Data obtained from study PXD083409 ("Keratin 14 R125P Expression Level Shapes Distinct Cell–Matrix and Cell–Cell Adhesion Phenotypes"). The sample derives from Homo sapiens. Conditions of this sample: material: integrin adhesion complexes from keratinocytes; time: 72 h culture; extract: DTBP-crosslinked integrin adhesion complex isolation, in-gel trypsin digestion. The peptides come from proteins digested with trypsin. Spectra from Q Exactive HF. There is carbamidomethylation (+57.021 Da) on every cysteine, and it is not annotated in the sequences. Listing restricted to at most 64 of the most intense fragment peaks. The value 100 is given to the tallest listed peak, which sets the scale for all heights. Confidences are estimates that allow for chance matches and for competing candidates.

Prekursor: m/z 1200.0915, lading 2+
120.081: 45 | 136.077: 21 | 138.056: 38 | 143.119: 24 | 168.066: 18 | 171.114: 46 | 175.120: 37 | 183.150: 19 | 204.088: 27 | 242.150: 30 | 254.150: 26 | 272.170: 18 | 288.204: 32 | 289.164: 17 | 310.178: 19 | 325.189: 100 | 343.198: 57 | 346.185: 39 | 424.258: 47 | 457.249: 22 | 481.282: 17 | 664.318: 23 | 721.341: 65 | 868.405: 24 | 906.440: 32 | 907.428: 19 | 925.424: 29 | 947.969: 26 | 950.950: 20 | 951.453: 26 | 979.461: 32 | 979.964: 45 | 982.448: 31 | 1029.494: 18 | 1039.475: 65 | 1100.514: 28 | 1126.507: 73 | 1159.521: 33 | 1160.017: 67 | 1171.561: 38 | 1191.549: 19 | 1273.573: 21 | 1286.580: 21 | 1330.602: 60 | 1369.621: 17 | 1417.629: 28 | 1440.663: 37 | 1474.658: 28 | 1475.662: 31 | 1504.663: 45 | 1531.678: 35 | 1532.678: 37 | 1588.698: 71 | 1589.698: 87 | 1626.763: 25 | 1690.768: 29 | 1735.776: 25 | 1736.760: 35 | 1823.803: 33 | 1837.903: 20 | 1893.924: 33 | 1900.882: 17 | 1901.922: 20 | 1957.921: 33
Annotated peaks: y2 +YK 310.18, y3 +F 457.25, y7 906.44, y9 +GH 1100.51, y10 +A 1171.56, y11 +D 1286.58, y13 +AM[Oxidation] 1504.66, y15 +SV 1690.77, y17 +PI 1900.88, y17 2+ 950.95, y18 +G 1957.92, y18 2+ 979.46, b2 +AV 171.11, b3 +A 242.15, b4 +T 343.20, y12-CH4SO 1369.62, y13-CH4SO 1440.66, y15-CH4SO 1626.76, y18-CH4SO 1893.92, b4-H2O 325.19, b5-H2O 424.26, b6-H2O 481.28, a2 143.12, internal VGP 254.15, imm(F) 120.08, imm(Y) 136.08, y17 2+ iso1 951.45, y18 2+ iso1 979.96
Possible identities:
#1 AVATVGPISVAM[Oxidation]DAGHSSFQFYK (very high)
Modified residues: oxidation on M12 | Elemental formula: C108H163N27O33S | Calculated mass: 2398.1627 Da | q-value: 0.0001 | Protein match: Cathepsin L2 (CTSV, O60911) | Organism: Homo sapiens | Observed mass: 2398.168 Da